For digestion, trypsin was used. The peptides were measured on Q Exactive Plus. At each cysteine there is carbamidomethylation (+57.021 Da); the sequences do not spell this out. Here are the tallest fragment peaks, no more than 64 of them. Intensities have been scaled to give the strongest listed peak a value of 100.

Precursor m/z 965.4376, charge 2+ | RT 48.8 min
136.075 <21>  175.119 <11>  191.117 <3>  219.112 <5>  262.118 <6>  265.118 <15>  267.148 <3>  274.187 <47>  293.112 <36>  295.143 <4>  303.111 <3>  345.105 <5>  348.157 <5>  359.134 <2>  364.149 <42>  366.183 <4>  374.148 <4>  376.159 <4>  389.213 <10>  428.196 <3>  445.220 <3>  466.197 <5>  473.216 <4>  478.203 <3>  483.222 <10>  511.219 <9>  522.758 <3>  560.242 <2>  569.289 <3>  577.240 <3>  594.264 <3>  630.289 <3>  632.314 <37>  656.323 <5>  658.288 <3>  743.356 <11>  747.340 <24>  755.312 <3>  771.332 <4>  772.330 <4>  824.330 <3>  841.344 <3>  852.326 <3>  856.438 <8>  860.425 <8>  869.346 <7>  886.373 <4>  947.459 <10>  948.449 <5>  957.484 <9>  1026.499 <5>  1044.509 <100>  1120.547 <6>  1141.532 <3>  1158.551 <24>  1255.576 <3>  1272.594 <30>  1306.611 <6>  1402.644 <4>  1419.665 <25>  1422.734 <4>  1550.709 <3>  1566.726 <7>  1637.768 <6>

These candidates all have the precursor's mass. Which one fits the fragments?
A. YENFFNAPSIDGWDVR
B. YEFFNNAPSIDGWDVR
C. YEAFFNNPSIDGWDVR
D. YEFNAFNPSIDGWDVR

Option C, YEAFFNNPSIDGWDVR.

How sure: almost certain, 99%
Fragment assignments:
- 136.075: imm. Y
- 175.119: y(1)
- 191.117: int(AF-28)
- 219.112: int(AF)
- 262.118: int(FN)
- 265.118: a(2)
- 267.148: int(FF-28)
- 274.187: y(2)
- 293.112: b(2)
- 295.143: int(FF)
- 348.157: int(EAF)
- 359.134: int(DGW)
- 364.149: b(3)
- 366.183: int(AFF)
- 376.159: int(FNN)
- 389.213: y(3)
- 473.216: int(FNNP)
- 483.222: a(4)
- 511.219: b(4)
- 522.758: y(9)(2+)
- 630.289: a(5)
- 632.314: y(5)
- 658.288: b(5)
- 747.340: y(6)
- 772.330: b(6)
- 860.425: y(7)
- 869.346: b(7)-17
- 886.373: b(7)
- 947.459: y(8)
- 1026.499: y(9)-18
- 1044.509: y(9)
- 1141.532: y(10)-17
- 1158.551: y(10)
- 1255.576: y(11)-17
- 1272.594: y(11)
- 1402.644: y(12)-17
- 1419.665: y(12)
- 1566.726: y(13)
- 1637.768: y(14)